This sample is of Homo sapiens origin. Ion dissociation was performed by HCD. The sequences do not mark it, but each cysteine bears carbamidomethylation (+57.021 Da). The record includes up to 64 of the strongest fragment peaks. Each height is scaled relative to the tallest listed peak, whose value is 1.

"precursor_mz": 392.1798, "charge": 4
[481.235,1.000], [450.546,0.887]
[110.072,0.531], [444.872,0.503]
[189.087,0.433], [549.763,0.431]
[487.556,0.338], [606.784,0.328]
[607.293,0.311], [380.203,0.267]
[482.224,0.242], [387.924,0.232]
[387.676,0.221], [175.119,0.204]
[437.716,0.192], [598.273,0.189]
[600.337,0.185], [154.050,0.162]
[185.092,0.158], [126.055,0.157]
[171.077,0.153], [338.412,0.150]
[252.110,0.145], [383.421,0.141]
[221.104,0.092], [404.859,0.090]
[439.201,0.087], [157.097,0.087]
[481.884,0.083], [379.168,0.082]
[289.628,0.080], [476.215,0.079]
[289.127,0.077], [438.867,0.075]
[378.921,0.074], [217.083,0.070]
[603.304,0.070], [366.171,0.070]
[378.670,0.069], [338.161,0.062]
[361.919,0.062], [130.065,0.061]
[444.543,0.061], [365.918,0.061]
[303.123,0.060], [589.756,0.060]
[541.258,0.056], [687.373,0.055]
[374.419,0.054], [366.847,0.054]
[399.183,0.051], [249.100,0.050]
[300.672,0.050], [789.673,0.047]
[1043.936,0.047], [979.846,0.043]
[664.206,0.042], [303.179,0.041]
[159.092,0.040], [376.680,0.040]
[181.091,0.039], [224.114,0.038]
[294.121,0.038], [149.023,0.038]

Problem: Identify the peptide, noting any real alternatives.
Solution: SEHNHSDRNWQR
Match confidence: 99%

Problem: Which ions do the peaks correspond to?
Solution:
  110.072 imm. H
  159.092 imm. W
  175.119 y1
  189.087 a2
  217.083 b2
  224.114 internal-HN-CO
  252.110 internal-HN
  294.121 b5-H2O 2+
  303.123 b5 2+
  303.179 y2
  338.161 y10 4+
  366.847 y8 3+
  380.203 y5 2+
  387.676 prec-H2O 4+
  387.924 prec-NH3 4+
  404.859 y9 3+
  437.716 y6 2+
  450.546 y10 3+
  481.235 y7 2+
  541.258 y8-NH3 2+
  549.763 y8 2+
  598.273 y9-NH3 2+
  603.304 y4
  606.784 y9 2+